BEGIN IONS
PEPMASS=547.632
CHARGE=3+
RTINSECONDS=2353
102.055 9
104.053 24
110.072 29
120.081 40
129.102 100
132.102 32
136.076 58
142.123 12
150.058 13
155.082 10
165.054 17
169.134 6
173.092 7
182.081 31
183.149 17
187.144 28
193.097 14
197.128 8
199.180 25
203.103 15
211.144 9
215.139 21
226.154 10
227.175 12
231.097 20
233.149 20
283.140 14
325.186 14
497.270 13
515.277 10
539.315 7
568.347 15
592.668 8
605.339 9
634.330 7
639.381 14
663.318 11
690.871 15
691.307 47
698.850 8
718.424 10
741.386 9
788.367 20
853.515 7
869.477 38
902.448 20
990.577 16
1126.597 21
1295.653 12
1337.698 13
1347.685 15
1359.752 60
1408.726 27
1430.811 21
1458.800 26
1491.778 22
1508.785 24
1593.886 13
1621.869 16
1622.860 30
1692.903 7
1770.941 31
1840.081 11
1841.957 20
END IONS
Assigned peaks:
- y1, 132.102
- y2, 233.149
- y6, 515.277
- y9, 853.515
- b7, 691.307
- b8, 788.367
- b11, 1126.597
- b14, 1337.698
- b15, 1408.726
- y2-H2O, 215.139
- y6-H2O, 497.270
- b16-H2O, 1491.778
- a2, 193.097
- a7, 663.318
- PGGA internal, 283.140
- IPGG internal, 325.186
- imm. E, 102.055
- imm. Y, 136.076
Peptide: GYGERGAPPKIPGGATL
Est. probability: 90%
Mods: none
Formula: C73H117N21O22
Explained intensity: 29%
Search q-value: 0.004
Source protein: Peptidyl-prolyl cis-trans isomerase FKBP2 (Fkbp2, P45878)
Organism: Mus musculus
Order not fixed by the main ion series: G1-A7, P9-I11, P12-G14

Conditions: The material is from Mus musculus. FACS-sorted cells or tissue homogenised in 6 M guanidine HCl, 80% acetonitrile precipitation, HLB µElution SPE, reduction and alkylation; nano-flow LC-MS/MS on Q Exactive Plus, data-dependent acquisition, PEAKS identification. The peptides were analyzed without enzymatic digestion.